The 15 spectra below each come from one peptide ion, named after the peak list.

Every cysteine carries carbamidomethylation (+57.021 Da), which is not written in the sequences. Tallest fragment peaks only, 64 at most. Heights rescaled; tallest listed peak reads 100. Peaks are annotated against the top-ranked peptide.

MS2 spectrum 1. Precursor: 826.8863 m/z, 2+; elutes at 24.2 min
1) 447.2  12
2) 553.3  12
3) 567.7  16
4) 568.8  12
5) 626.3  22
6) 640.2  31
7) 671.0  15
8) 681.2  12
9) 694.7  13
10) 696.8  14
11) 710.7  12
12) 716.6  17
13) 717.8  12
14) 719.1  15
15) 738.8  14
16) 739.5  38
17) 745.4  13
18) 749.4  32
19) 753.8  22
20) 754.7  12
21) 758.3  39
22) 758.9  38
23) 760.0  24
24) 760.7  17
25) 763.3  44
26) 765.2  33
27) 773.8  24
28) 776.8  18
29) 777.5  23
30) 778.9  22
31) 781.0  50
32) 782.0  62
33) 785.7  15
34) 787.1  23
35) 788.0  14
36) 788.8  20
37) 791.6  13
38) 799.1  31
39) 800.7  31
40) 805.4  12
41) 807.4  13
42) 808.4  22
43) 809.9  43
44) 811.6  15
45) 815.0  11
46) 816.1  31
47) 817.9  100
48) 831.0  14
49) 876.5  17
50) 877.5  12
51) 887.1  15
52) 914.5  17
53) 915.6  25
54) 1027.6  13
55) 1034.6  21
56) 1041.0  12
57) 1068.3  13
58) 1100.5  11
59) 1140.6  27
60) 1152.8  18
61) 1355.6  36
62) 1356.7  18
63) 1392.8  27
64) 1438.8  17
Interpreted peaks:
| m/z | ion |
|---|---|
| 553.3 | y5 |
| 640.2 | y6 |
| 777.5 | y7 |
| 914.5 | y8 |
| 1027.6 | y9 |
| 1140.6 | y10 |
| 1355.6 | y12 |
| 758.3 | y13(2+) |
| 626.3 | b5 |
| 739.5 | b6 |
| 876.5 | b7 |
| 1100.5 | b9 |
| 1392.8 | b11 |
| 817.9 | precursor-H2O(2+) |
| 877.5 | b7 M+1 |
| 1356.7 | y12 M+1 |
Putative peptide: HCSQLIHHSYEGGK (0.99)
Explained intensity: 31%

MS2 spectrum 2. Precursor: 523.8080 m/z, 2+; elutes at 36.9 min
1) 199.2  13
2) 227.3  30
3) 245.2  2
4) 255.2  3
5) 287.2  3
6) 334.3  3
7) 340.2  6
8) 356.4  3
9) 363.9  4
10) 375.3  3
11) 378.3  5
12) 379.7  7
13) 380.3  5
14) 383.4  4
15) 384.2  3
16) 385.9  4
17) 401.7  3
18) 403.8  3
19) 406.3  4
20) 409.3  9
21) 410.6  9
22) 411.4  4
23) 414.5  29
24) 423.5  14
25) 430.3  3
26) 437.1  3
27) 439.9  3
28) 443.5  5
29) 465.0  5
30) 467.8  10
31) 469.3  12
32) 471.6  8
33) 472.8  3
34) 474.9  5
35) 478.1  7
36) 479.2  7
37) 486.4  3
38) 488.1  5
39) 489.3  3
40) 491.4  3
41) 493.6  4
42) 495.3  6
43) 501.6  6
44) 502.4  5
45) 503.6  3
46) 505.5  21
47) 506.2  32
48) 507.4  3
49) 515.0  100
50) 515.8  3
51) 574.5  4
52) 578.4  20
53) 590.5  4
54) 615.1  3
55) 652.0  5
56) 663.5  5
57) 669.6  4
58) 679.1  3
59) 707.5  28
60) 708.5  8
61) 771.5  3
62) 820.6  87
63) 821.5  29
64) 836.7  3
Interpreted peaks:
| m/z | ion |
|---|---|
| 378.3 | y4 |
| 491.4 | y5 |
| 578.4 | y6 |
| 707.5 | y7 |
| 820.6 | y8 |
| 227.3 | b2 |
| 469.3 | b4 |
| 669.6 | b6 |
| 199.2 | a2 |
| 515.0 | precursor-H2O(2+) |
| 821.5 | y8 M+1 |
Putative peptide: LLLESIGSSK (0.99)
Explained intensity: 51%

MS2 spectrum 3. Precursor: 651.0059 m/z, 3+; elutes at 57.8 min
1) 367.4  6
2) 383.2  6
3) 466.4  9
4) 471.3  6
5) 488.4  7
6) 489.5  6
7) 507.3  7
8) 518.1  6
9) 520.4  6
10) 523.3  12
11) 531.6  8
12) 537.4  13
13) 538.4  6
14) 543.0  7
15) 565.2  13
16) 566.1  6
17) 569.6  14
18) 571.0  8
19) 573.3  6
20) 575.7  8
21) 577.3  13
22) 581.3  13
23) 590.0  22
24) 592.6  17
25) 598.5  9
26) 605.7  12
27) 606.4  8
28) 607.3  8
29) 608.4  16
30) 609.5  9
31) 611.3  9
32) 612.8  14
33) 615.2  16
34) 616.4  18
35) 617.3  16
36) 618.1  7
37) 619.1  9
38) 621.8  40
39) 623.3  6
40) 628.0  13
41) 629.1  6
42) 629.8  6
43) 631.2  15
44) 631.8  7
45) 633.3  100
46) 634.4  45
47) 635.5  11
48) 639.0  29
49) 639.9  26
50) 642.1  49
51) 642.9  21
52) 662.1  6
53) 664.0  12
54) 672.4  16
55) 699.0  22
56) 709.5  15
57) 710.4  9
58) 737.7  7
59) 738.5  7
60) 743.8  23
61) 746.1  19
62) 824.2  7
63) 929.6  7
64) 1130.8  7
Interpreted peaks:
| m/z | ion |
|---|---|
| 466.4 | y3 |
| 537.4 | y4 |
| 608.4 | y5 |
| 709.5 | y6 |
| 621.8 | b13(2+) |
| 672.4 | b14(2+) |
| 743.8 | b16(2+) |
| 746.1 | y14-H2O(2+) |
| 523.3 | b6-NH3 |
| 699.0 | b15-H2O(2+) |
| 710.4 | y6 M+1 |
Putative peptide: LSGANPSGAFQVLTAAYQR (0.90)
Explained intensity: 21%

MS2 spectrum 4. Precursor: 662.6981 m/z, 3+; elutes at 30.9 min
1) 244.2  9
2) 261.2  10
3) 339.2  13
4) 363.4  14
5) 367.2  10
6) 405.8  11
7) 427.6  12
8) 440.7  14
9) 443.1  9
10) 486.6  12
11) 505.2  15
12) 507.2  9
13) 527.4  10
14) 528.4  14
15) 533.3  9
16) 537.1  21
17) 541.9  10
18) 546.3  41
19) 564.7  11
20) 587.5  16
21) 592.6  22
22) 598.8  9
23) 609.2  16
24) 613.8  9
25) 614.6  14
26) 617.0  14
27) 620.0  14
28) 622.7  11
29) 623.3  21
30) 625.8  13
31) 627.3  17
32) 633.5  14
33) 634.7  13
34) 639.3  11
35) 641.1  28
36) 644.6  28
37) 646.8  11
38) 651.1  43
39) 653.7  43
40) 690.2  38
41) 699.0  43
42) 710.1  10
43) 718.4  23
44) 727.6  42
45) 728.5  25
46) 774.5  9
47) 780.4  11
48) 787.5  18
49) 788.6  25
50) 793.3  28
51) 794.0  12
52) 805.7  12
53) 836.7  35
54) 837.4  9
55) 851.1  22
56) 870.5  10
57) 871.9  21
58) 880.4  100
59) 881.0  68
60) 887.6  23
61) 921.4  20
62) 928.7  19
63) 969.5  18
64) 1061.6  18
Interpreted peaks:
| m/z | ion |
|---|---|
| 261.2 | y2 |
| 546.3 | y5 |
| 787.5 | y7 |
| 699.0 | y13(2+) |
| 727.6 | y14(2+) |
| 793.3 | y15(2+) |
| 836.7 | y16(2+) |
| 880.4 | y17(2+) |
| 533.3 | b5 |
| 690.2 | y13-H2O(2+) |
Putative peptide: LNSSMGPGRTVVIKGEVNK (0.90)
Explained intensity: 28%

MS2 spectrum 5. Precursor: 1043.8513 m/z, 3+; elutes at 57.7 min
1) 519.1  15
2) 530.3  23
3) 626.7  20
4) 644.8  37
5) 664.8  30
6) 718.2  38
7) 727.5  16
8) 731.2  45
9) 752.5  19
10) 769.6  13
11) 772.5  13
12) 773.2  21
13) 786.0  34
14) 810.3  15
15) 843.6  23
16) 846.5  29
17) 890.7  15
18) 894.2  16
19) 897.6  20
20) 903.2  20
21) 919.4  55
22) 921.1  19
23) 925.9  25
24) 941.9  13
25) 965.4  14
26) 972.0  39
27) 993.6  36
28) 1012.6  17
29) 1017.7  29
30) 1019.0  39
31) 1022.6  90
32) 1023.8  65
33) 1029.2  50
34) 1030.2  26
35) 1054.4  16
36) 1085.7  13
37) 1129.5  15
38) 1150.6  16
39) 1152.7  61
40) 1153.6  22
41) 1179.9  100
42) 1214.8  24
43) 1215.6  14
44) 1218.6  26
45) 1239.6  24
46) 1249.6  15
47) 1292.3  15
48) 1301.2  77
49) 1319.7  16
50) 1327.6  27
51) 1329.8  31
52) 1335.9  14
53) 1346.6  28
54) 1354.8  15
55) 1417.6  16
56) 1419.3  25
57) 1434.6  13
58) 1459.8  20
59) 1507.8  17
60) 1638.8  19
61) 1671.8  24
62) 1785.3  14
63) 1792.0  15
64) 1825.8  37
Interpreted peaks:
| m/z | ion |
|---|---|
| 530.3 | y4 |
| 772.5 | y6 |
| 843.6 | y7 |
| 1218.6 | y10 |
| 1346.6 | y11 |
| 1459.8 | y12 |
| 1239.6 | b11 |
| 1179.9 | b21(2+) |
| 1152.7 | b10 or y20(2+) |
Putative peptide: [Gln->pyro-Glu]-QTEELNKQVVSSSEQLQSCQAEIIELR (0.90)
Explained intensity: 18%

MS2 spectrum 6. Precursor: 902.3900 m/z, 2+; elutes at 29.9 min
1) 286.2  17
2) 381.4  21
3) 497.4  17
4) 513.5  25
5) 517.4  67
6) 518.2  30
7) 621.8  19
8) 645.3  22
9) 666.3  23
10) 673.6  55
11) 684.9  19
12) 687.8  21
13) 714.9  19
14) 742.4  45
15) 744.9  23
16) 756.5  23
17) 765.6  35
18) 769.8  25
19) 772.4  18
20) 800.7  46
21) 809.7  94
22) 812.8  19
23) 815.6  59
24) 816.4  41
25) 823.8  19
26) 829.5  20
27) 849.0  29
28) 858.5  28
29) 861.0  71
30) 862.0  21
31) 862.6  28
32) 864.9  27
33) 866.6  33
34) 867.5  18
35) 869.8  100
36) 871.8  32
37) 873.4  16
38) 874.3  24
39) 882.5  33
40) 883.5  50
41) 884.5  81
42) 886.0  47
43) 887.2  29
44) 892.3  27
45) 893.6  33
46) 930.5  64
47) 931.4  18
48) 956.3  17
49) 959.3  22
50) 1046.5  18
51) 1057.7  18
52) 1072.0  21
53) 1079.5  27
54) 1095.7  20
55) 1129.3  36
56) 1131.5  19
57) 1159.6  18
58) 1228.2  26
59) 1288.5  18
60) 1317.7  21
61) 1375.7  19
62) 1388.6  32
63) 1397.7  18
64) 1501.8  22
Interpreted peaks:
| m/z | ion |
|---|---|
| 517.4 | y4 |
| 673.6 | y6 |
| 873.4 | y8 |
| 930.5 | y9 |
| 1159.6 | y12 |
| 809.7 | y18(2+) |
| 645.3 | b8 |
| 874.3 | b11 |
| 1131.5 | b14 |
| 286.2 | y2-NH3 |
| 1388.6 | b17 or y15 |
| 893.6 | precursor-H2O(2+) |
| 518.2 | y4 M+1 |
Putative peptide: ADGGDGGDGGDGAEGVTLQR (0.99)
Explained intensity: 25%

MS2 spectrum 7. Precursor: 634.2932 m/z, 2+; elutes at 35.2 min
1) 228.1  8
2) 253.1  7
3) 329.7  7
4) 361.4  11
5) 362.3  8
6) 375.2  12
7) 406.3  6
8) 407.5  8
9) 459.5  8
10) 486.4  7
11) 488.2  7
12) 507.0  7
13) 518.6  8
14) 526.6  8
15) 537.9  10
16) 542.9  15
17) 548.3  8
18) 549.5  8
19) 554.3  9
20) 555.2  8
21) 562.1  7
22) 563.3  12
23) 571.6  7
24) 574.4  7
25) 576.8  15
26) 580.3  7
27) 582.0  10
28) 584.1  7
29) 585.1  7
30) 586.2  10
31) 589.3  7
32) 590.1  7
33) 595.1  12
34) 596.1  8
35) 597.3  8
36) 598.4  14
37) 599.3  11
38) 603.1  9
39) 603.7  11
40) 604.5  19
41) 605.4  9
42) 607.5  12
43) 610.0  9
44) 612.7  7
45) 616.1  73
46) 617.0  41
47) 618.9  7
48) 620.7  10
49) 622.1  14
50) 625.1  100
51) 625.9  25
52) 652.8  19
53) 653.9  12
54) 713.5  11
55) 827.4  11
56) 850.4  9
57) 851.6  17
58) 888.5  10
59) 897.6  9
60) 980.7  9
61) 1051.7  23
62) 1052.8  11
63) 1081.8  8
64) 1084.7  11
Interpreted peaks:
| m/z | ion |
|---|---|
| 253.1 | y2 |
| 713.5 | b7 |
| 827.4 | b8 |
| 625.1 | precursor-H2O(2+) |
Putative peptide: EAGIENVNSTSF (0.90)
Explained intensity: 15%

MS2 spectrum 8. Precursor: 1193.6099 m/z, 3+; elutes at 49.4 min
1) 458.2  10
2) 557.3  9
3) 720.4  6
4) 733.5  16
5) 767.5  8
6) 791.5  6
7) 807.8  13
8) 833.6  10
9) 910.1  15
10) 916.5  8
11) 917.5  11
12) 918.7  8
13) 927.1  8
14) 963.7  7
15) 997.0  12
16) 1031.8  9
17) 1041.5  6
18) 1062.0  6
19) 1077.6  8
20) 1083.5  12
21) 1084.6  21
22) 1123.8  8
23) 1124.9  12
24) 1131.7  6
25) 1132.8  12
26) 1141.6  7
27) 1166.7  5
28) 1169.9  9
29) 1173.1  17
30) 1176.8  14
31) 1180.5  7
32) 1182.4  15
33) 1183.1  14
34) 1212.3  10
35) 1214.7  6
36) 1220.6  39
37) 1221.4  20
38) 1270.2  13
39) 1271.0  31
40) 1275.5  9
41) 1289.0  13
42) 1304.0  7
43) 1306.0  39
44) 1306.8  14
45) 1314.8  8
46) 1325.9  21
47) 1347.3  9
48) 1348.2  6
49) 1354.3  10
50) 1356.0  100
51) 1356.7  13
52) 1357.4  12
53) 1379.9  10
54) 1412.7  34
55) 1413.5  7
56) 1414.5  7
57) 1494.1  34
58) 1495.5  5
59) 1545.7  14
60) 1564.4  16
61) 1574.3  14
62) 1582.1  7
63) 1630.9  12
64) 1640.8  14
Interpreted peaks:
| m/z | ion |
|---|---|
| 733.5 | y13(2+) |
| 1083.5 | y19(2+) |
| 1169.9 | y21(2+) |
| 1220.6 | y22(2+) |
| 1270.2 | y23(2+) |
| 1356.0 | y25(2+) |
| 1412.7 | y26(2+) |
| 1494.1 | y27(2+) |
| 1131.7 | y31(3+) |
| 1041.5 | b10 |
| 1582.1 | b30(2+) |
| 807.8 | b16(2+) or y22-H2O(3+) |
Putative peptide: GEFTGTYITAVTATSNEIKESPLHGTQNTINKR (0.90)
Explained intensity: 32%

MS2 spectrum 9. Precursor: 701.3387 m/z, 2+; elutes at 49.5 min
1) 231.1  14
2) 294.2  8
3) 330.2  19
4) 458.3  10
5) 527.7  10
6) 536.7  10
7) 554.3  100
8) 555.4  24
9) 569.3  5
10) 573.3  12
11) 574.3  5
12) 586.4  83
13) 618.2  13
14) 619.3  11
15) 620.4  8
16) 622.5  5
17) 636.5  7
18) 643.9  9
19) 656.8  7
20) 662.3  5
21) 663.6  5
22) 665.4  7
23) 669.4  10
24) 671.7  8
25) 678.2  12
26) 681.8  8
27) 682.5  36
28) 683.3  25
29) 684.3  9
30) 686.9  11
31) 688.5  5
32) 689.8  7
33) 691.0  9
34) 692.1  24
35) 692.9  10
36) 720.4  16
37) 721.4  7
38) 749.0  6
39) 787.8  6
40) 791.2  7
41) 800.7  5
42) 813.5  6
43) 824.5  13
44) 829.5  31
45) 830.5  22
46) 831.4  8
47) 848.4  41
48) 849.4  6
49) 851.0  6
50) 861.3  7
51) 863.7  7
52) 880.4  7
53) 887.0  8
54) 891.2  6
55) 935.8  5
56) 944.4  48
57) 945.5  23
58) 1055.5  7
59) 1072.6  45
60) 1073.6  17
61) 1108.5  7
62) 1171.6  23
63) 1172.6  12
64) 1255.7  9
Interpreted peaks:
| m/z | ion |
|---|---|
| 294.2 | y2 |
| 554.3 | y4 |
| 682.5 | y5 |
| 829.5 | y6 |
| 944.4 | y7 |
| 1072.6 | y8 |
| 1171.6 | y9 |
| 586.4 | y9(2+) |
| 231.1 | b2 |
| 330.2 | b3 |
| 458.3 | b4 |
| 573.3 | b5 |
| 720.4 | b6 |
| 848.4 | b7 |
| 945.5 | b8 |
| 1108.5 | b9 |
| 1255.7 | b10 |
| 665.4 | y5-NH3 |
| 1055.5 | y8-NH3 |
| 555.4 | y4 M+1 |
| 574.3 | b5 M+1 |
| 721.4 | b6 M+1 |
| 849.4 | b7 M+1 |
| 1073.6 | y8 M+1 |
| 1172.6 | y9 M+1 |
Putative peptide: TEVQDFQPYFK (0.99)
Explained intensity: 63%

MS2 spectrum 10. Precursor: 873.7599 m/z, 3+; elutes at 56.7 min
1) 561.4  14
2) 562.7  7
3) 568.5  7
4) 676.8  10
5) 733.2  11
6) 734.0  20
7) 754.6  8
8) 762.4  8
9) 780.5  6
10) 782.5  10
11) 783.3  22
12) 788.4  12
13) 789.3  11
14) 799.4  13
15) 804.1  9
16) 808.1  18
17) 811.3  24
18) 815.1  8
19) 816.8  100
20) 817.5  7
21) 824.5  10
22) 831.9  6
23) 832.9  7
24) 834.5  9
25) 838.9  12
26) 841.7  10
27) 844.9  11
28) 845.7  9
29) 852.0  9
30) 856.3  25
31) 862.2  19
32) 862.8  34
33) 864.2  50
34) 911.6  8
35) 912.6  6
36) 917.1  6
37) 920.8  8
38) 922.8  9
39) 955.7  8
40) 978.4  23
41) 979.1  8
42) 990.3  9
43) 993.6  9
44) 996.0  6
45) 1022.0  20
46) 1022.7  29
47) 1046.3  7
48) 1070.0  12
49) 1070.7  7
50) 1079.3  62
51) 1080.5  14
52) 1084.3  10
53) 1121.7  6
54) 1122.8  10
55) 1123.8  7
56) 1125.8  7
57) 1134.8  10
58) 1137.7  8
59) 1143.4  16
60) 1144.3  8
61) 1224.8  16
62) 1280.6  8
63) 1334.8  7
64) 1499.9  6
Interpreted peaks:
| m/z | ion |
|---|---|
| 824.5 | y8 |
| 1121.7 | y11 |
| 733.2 | y14(2+) |
| 782.5 | y15(2+) |
| 864.2 | y16(2+) |
| 920.8 | y17(2+) |
| 978.4 | y18(2+) |
| 1022.0 | y19(2+) |
| 816.8 | y22(3+) |
| 780.5 | b7 |
| 561.4 | y11(2+) or b5-NH3 |
| 762.4 | b7-H2O or y21(3+) |
Putative peptide: ATYQNSDIYVLDDPLSAVDAHVGR (0.90)
Explained intensity: 29%

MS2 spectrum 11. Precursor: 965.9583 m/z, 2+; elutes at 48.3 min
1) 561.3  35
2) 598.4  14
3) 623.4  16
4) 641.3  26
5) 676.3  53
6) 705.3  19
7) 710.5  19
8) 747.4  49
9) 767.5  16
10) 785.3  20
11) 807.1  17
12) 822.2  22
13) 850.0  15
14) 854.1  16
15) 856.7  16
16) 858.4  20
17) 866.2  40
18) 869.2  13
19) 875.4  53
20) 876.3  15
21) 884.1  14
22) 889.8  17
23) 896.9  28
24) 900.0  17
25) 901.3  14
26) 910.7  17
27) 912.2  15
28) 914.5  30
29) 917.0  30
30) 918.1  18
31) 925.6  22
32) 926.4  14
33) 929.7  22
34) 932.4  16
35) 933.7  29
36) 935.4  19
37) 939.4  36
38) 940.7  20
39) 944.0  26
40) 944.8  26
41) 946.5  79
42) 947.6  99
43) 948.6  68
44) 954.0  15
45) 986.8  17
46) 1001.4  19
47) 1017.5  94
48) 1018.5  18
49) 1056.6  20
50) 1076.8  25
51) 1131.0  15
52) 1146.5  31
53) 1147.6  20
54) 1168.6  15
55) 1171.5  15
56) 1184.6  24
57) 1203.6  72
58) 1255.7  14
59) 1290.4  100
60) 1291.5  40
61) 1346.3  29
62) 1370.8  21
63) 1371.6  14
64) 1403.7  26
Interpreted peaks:
| m/z | ion |
|---|---|
| 561.3 | y5 |
| 676.3 | y6 |
| 747.4 | y7 |
| 875.4 | y8 |
| 946.5 | y9 |
| 1017.5 | y10 |
| 1146.5 | y11 |
| 1203.6 | y12 |
| 1290.4 | y13 |
| 1403.7 | y14 |
| 866.2 | y17(2+) |
| 641.3 | b6 |
| 785.3 | b8 |
| 914.5 | b9 |
| 1056.6 | b11 |
| 1184.6 | b12 |
| 1255.7 | b13 |
| 1370.8 | b14 |
| 858.4 | y8-NH3 |
| 623.4 | b6-H2O |
| 767.5 | b8-H2O |
| 876.3 | y8 M+1 |
| 1018.5 | y10 M+1 |
| 1147.6 | y11 M+1 |
| 1291.5 | y13 M+1 |
| 1371.6 | b14 M+1 |
Putative peptide: SLAQQLSGEAAQADAEADR (0.99)
Explained intensity: 52%

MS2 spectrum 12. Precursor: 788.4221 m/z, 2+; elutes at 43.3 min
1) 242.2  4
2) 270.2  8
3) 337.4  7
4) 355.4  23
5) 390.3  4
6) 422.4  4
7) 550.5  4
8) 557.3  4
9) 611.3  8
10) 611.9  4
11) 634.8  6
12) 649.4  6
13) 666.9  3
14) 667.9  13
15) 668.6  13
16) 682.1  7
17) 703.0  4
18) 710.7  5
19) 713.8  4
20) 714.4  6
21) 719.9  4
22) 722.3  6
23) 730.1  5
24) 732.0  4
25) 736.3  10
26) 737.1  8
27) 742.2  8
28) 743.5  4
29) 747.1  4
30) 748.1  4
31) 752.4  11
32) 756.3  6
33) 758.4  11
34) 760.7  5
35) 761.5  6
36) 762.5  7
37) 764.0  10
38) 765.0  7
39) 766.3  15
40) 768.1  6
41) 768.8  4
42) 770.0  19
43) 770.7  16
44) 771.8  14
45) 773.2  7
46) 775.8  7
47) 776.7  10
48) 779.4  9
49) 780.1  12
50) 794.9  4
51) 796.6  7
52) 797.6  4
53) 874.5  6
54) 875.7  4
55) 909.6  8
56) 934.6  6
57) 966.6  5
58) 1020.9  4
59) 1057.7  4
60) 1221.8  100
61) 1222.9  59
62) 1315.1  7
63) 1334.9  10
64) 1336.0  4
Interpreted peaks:
| m/z | ion |
|---|---|
| 796.6 | y6 |
| 1221.8 | y10 |
| 611.3 | y10(2+) |
| 1334.9 | y11 |
| 732.0 | y12(2+) |
| 242.2 | b2 |
| 355.4 | b3 |
| 337.4 | b3-H2O |
| 667.9 | y11(2+) or b6 |
| 1222.9 | y10 M+1 |
| 1336.0 | y11 M+1 |
Putative peptide: LKIPTNIFEEESR (0.99)
Explained intensity: 39%

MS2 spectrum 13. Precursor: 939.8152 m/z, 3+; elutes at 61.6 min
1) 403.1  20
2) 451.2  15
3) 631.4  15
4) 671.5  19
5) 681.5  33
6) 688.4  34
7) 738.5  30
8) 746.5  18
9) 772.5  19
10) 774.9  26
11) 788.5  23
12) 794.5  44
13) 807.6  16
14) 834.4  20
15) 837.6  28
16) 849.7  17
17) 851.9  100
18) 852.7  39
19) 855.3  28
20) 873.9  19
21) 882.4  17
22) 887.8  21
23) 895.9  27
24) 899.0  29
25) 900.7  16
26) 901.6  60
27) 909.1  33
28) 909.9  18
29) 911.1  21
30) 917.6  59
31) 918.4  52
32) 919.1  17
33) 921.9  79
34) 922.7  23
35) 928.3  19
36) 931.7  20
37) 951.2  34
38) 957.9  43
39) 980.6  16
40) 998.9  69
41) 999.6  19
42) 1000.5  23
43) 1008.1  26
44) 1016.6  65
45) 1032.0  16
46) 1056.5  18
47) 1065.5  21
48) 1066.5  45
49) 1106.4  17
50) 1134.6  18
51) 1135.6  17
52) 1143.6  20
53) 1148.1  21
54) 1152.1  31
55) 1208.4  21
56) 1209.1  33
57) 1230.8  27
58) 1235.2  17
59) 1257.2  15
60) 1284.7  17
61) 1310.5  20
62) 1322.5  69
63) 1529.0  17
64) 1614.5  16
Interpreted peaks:
| m/z | ion |
|---|---|
| 403.1 | y3 |
| 631.4 | y5 |
| 688.4 | y6 |
| 917.6 | y8 |
| 1016.6 | y9 |
| 1230.8 | y11 |
| 911.1 | y25(3+) |
| 834.4 | b8 |
| 681.5 | b13(2+) |
| 794.5 | b15(2+) |
| 851.9 | b16(2+) |
| 901.6 | b17(2+) |
| 951.2 | b18(2+) |
| 1008.1 | b19(2+) |
| 1065.5 | b20(2+) |
| 1143.6 | b22(2+) |
| 1208.4 | b23(2+) |
| 1322.5 | b25(2+) |
Putative peptide: SLGLYGKDQQEAALLDVVNDGVEDLR (0.99)
Explained intensity: 37%

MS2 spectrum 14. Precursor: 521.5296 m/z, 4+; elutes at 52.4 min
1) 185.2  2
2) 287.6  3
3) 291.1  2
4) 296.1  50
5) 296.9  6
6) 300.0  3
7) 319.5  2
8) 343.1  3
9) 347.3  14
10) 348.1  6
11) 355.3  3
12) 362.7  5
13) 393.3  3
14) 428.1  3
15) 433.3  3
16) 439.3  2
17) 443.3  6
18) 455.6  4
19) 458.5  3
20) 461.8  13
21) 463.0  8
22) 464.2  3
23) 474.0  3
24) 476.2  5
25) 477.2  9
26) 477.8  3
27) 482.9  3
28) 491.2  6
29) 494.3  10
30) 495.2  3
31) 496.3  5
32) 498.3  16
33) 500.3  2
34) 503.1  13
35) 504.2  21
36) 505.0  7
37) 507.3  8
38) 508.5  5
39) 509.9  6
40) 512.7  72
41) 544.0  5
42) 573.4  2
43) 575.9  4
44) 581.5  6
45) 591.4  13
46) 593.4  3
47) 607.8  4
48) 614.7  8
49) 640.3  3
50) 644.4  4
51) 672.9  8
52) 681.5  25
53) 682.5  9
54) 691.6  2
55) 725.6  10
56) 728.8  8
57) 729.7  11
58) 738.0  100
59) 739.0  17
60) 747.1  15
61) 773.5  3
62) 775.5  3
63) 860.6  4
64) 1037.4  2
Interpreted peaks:
| m/z | ion |
|---|---|
| 347.3 | y3 |
| 494.3 | y4 |
| 591.4 | y5 |
| 296.1 | y5(2+) |
| 644.4 | y11(2+) |
| 681.5 | b6 |
| 747.1 | b13(2+) |
| 573.4 | y5-H2O |
| 738.0 | b13-H2O(2+) |
| 477.2 | y8(2+) or y4-NH3 |
| 495.2 | y4 M+1 |
| 682.5 | b6 M+1 |
Putative peptide: ENVLKPDTPHFTLPFTAR (0.99)
Explained intensity: 41%

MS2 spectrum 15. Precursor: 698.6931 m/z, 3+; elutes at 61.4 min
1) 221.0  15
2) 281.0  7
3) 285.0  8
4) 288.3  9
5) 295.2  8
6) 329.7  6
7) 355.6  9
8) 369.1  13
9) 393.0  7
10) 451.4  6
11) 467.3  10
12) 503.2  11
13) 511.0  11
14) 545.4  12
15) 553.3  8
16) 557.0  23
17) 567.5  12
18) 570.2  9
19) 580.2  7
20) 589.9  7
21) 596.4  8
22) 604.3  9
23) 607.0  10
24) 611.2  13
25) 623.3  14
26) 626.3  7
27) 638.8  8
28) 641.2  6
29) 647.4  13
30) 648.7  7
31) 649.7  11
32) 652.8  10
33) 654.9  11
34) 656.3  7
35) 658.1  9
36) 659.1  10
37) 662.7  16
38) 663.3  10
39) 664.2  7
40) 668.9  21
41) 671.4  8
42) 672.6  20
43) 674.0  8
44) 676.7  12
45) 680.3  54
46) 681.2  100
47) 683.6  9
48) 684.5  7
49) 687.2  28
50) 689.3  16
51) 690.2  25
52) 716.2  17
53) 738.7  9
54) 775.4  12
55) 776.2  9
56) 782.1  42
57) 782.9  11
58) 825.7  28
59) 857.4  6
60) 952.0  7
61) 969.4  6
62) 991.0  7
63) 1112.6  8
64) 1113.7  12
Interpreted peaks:
| m/z | ion |
|---|---|
| 288.3 | y2 |
| 545.4 | y5 |
| 329.7 | y6(2+) |
| 1112.6 | y12 |
| 557.0 | y12(2+) |
| 782.1 | y18(2+) |
| 825.7 | y19(2+) |
| 604.3 | b14(2+) |
| 683.6 | b16(2+) |
| 775.4 | b18(2+) |
| 285.0 | b2-H2O |
| 611.2 | b6-H2O |
Putative peptide: [Acetyl]-MEAASPAGPGAPGAASALGSLLR (0.90)
Explained intensity: 21%

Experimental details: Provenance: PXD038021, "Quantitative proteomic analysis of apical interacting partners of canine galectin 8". The biological material was derived from Canis lupus familiaris. Conditions of this sample: treatment: GST-galectin 8 pull-down; extract: apical biotinylation and two-step affinity purification. Proteins were digested with trypsin. The measurements used LTQ Orbitrap Elite as the mass spectrometer and CID for fragmentation. Low-resolution MS/MS; allow 0.5 m/z on fragment masses.